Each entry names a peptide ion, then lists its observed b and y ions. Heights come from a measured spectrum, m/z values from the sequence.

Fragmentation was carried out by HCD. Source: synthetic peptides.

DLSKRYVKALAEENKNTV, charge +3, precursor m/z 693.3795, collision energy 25
```text
118.09 -> I=11 [y1]
219.13 -> I=37 [y2]
229.12 -> I=11 [b2]
333.18 -> I=11 [y3]
461.27 -> I=5 [y4]
495.79 -> I=68 [b8(2+)]
531.31 -> I=53 [b9(2+)]
575.31 -> I=11 [y5]
587.85 -> I=100 [b10(2+)]
623.37 -> I=84 [b11(2+)]
687.89 -> I=32 [b12(2+)]
704.36 -> I=16 [y6]
752.41 -> I=26 [b13(2+)]
809.43 -> I=26 [b14(2+)]
817.95 -> I=16 [y14(2+)]
833.40 -> I=32 [y7]
862.48 -> I=16 [b7]
873.48 -> I=68 [b15(2+)]
904.44 -> I=47 [y8]
930.50 -> I=32 [b16(2+)]
990.57 -> I=16 [b8]
1017.52 -> I=11 [y9]
1061.61 -> I=11 [b9]
1088.56 -> I=16 [y10]
```

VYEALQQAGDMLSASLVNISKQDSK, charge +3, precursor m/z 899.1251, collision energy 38
```text
147.11 -> I=17 [y1]
234.14 -> I=39 [y2]
263.14 -> I=100 [b2]
349.17 -> I=19 [y3]
392.18 -> I=50 [b3]
463.22 -> I=25 [b4]
477.23 -> I=36 [y4]
576.30 -> I=8 [b5]
605.33 -> I=31 [y5]
692.36 -> I=78 [y6]
704.36 -> I=4 [b6]
805.44 -> I=21 [y7]
903.46 -> I=7 [b8]
919.48 -> I=51 [y8]
1018.55 -> I=29 [y9]
1075.51 -> I=4 [b10]
1131.64 -> I=12 [y10]
1218.67 -> I=21 [y11]
1289.71 -> I=18 [y12]
1376.74 -> I=26 [y13]
1489.82 -> I=7 [y14]
```

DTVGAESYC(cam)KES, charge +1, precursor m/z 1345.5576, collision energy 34
```text
217.08 -> I=17 [b2]
316.15 -> I=6 [b3]
363.19 -> I=58 [y3]
373.17 -> I=30 [b4]
444.21 -> I=44 [b5]
523.22 -> I=100 [y4]
573.25 -> I=33 [b6]
660.28 -> I=31 [b7]
686.28 -> I=42 [y5]
773.31 -> I=63 [y6]
823.35 -> I=12 [b8]
902.36 -> I=22 [y7]
973.39 -> I=9 [y8]
983.38 -> I=6 [b9]
1030.41 -> I=38 [y9]
1111.47 -> I=8 [b10]
1129.48 -> I=8 [y10]
1230.53 -> I=14 [y11]
1240.52 -> I=51 [b11]
```

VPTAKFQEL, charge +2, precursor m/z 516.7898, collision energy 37
```text
132.10 -> I=54 [y1]
197.13 -> I=51 [b2]
261.14 -> I=8 [y2]
298.18 -> I=4 [b3]
369.21 -> I=5 [b4]
389.20 -> I=13 [y3]
467.26 -> I=39 [y8(2+)]
536.27 -> I=14 [y4]
644.38 -> I=4 [b6]
664.37 -> I=50 [y5]
735.40 -> I=72 [y6]
772.44 -> I=5 [b7]
836.45 -> I=100 [y7]
933.50 -> I=22 [y8]
```

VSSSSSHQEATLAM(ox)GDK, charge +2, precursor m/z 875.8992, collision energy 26
```text
147.11 -> I=15 [y1]
319.16 -> I=77 [y3]
466.20 -> I=23 [y4]
537.23 -> I=85 [y5]
608.78 -> I=15 [y11(2+)]
650.32 -> I=23 [y6]
672.29 -> I=62 [b7]
695.82 -> I=15 [y13(2+)]
739.33 -> I=23 [y14(2+)]
751.37 -> I=69 [y7]
782.85 -> I=100 [y15(2+)]
800.35 -> I=69 [b8]
822.40 -> I=46 [y8]
826.37 -> I=77 [y16(2+)]
929.40 -> I=46 [b9]
951.45 -> I=31 [y9]
1000.43 -> I=62 [b10]
1079.50 -> I=77 [y10]
1101.48 -> I=23 [b11]
1214.56 -> I=46 [b12]
1216.56 -> I=46 [y11]
1303.59 -> I=31 [y12]
1432.64 -> I=23 [b14]
```

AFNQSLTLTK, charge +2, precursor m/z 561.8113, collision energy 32
```text
147.11 -> I=20 [y1]
219.11 -> I=43 [b2]
248.16 -> I=40 [y2]
333.16 -> I=11 [b3]
361.24 -> I=21 [y3]
395.74 -> I=2 [y7(2+)]
452.76 -> I=3 [y8(2+)]
462.29 -> I=35 [y4]
575.38 -> I=26 [y5]
662.41 -> I=72 [y6]
790.47 -> I=30 [y7]
904.51 -> I=100 [y8]
1051.58 -> I=2 [y9]
```